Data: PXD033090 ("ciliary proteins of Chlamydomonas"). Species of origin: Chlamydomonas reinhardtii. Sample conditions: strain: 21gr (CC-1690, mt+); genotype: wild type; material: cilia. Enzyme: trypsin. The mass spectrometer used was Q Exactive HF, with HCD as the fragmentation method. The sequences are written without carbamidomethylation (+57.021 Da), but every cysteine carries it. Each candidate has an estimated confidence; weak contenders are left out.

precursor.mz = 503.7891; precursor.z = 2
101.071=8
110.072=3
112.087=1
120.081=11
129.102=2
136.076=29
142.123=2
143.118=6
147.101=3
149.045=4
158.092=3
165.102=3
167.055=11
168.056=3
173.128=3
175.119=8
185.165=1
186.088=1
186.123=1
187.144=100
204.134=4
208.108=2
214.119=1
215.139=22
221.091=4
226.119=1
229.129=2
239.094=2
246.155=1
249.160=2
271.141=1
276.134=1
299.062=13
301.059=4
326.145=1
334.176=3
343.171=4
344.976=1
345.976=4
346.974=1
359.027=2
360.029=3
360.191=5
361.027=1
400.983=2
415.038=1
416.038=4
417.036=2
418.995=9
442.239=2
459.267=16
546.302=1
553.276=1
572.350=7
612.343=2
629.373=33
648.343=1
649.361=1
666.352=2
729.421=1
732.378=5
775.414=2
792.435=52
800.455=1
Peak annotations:
| m/z | ion |
|---|---|
| 112.09 | R-NH3 immonium |
| 136.08 | Y immonium |
| 158.09 | y1-NH3 |
| 175.12 | y1 |
| 186.09 | int NA |
| 186.12 | int VN-CO |
| 187.14 | a2 |
| 214.12 | int VN |
| 215.14 | b2 |
| 221.09 | int YG |
| 229.13 | y2-NH3 |
| 246.16 | y2 |
| 334.18 | int LYG |
| 343.17 | y3-NH3 |
| 360.19 | b3-H2O |
| 442.24 | y4-NH3 |
| 459.27 | y4 |
| 572.35 | y5 |
| 612.34 | y6-NH3 |
| 629.37 | y6 |
| 775.41 | y7-NH3 |
| 792.44 | y7 |
Proposed peptide: TLYGIVNAR [99%]
Modifications: none; Elemental formula: C45H75N13O13; Bond coverage: 6 of 8; Measured neutral mass: 1005.564 Da; Residues the ladder does not order: T1-L2, V6-N7